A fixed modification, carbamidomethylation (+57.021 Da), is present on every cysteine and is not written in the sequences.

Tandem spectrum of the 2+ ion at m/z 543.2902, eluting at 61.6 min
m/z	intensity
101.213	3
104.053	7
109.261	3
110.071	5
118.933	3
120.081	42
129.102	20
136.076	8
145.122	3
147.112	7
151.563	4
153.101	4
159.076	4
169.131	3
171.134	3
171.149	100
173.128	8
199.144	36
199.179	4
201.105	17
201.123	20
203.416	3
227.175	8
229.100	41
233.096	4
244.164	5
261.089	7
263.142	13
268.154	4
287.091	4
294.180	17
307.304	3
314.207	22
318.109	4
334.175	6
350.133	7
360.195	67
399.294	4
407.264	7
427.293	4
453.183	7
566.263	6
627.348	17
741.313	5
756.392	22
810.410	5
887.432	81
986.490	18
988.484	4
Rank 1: VVMEGYLFK
How sure: firm, 99%
Runners-up: none
Elemental formula: C52H80N10O13S | Mass error: +2.9 ppm | Matched intensity: 58% | Backbone bonds with an ion: 7 of 8 | Protein's organism: Homo sapiens | Precursor neutral mass: 1084.566 Da
Assigned peaks: a2 at 171.149, y7 at 887.432, imm(F) at 120.081, b2 at 199.144, y6 at 756.392, y1-H2O at 129.102, y8 at 986.490, y2 at 294.180, y5 at 627.348, imm(Y) at 136.076, y3 at 407.264, imm(M) at 104.053, y1 at 147.112, int EGY at 350.133, int ME at 261.089, int GYL at 334.175, int ME-CO at 233.096, int MEG at 318.109

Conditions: Sample origin: Homo sapiens. Sample conditions: strain: SUP-B15; material: cells; extract: HLA class I bound peptides (immunoprecipitation); method: Q Exactive. For these spectra the fragmentation method was HCD.